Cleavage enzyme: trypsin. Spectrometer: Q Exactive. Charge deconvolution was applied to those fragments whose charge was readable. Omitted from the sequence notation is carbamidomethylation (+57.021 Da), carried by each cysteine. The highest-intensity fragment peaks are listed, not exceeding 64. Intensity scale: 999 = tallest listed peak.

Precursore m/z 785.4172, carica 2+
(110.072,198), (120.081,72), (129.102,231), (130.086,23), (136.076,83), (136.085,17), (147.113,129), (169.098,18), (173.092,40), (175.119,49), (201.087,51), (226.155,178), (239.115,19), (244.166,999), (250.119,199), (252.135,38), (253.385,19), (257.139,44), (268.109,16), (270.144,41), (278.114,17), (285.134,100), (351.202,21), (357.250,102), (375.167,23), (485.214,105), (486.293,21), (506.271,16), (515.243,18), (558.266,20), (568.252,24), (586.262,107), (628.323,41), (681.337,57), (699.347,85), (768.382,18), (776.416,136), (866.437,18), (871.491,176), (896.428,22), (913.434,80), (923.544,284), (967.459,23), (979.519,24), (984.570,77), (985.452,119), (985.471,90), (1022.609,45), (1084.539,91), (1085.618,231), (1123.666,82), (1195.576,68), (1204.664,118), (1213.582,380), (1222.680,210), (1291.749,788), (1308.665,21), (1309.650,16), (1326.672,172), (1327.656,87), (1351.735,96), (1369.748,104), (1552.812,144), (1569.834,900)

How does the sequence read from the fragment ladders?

For precursor m/z 785.4172 and charge 2+: neutral mass 1568.820 Da.

y fragments, read from the C-terminus, starting with one water and one proton (19.018):
y1 147.113: +128.095 = K
y2 244.166: +97.053 = P
y3 357.250: +113.084 = L/I
y4 486.293: +129.043 = E
y(n) 871.491: +385.198 = a gap (residues unknown)
y(n) 984.570: +113.079 = L/I
y(n) 1085.618: +101.048 = T
y(n) 1222.680: +137.062 = H
y(n) 1369.748: +147.068 = F
End of the y ladder to MH+: 200.08 = a gap that fits A + E (order open)

b series from the N-terminal end, starting value H+ (1.007):
b2 201.087: +200.080 = a gap that fits A + E (order open)
b4 485.214: +284.127 = a gap that fits F + H (order open)
b5 586.262: +101.048 = T
b6 699.347: +113.085 = L/I
b(n) 985.471: +286.124 = a gap (residues unknown)
b(n) 1084.539: +99.068 = V
b(n) 1213.582: +129.043 = E
b(n) 1326.672: +113.090 = L/I
From the final b ion to the full peptide (MH+, water subtracted): 225.14 = a gap that fits K + P (order open)

So far the sequence reads [gap 200.080]FHTL[gap 286.124]VELPK, with masses in place of the unread parts. L = Leu or Ile.

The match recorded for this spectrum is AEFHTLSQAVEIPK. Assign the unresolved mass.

The gap of 200.080 is AE, calculated 200.080.
The gap of 286.124 is SQA, calculated 286.128.
Its calculated mass is 1568.820 Da, and the precursor gives 1568.820.

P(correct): 0.99
Peak identities:
- immonium H, 110.07
- immonium F, 120.08
- y1-H2O, 129.10
- y1-NH3, 130.09
- y1, 147.11
- a2, 173.09
- b2, 201.09
- y2-H2O, 226.16
- int HT, 239.12
- y2, 244.17
- int FH-CO, 257.14
- int FH, 285.13
- y3, 357.25
- b4, 485.21
- y4, 486.29
- a5, 558.27
- b5-H2O, 568.25
- b5, 586.26
- b6-H2O, 681.34
- b6, 699.35
- p-H2O 2+, 776.42
- y8, 871.49
- b8-H2O, 896.43
- b9-H2O, 967.46
- y9, 984.57
- b9, 985.47
- b10, 1084.54
- y10, 1085.62
- b11-H2O, 1195.58
- y11-H2O, 1204.66
- b11, 1213.58
- y11, 1222.68
- b12-H2O, 1308.67
- b12-NH3, 1309.65
- b12, 1326.67
- y12-H2O, 1351.74
- y12, 1369.75
- p, 1569.83